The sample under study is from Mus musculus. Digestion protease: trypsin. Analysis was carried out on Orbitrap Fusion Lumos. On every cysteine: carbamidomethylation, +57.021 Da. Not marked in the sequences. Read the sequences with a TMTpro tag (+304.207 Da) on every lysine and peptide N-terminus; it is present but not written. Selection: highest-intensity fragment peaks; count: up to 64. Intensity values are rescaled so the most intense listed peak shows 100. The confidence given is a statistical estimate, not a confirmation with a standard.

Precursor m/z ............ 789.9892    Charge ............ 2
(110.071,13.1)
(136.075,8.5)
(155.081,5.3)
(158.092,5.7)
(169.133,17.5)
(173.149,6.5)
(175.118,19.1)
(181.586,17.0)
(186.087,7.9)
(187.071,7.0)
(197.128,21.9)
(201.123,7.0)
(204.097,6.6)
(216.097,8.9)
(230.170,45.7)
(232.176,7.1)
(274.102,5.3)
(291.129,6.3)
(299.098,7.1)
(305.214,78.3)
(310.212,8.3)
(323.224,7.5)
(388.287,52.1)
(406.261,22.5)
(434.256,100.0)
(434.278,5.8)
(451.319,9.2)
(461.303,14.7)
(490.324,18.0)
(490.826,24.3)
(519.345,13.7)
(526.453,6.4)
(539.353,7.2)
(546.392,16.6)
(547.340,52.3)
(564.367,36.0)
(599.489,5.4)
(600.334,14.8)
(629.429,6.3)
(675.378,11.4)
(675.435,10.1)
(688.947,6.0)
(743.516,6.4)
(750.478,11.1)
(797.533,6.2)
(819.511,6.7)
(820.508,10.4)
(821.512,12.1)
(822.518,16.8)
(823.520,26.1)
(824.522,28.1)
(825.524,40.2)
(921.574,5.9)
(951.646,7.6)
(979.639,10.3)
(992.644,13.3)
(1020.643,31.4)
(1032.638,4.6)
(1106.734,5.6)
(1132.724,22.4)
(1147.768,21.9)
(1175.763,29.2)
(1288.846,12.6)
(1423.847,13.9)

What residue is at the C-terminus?
G = glycine.

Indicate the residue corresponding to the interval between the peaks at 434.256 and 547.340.
Spacing 113.084 -> leucine or isoleucine (L/I), residue mass 113.084.

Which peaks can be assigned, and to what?
186.087  y2-H2O+
187.071  y2-NH3+
204.097  y2+
274.102  y3-NH3+
291.129  y3+
305.214  tag ion
310.212  internal PVL
406.261  a1+
434.256  b1+
519.345  a2+
547.340  b2+
600.334  y6+
629.429  internal KPV
951.646  a3+
979.639  b3+
1032.638  y7+
1147.768  a5+
1175.763  b5+
1288.846  b6+

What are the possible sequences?
ELKPVLSQG
Confidence in the match: 99%

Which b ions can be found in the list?
b1, b2, b3, b5 and b6.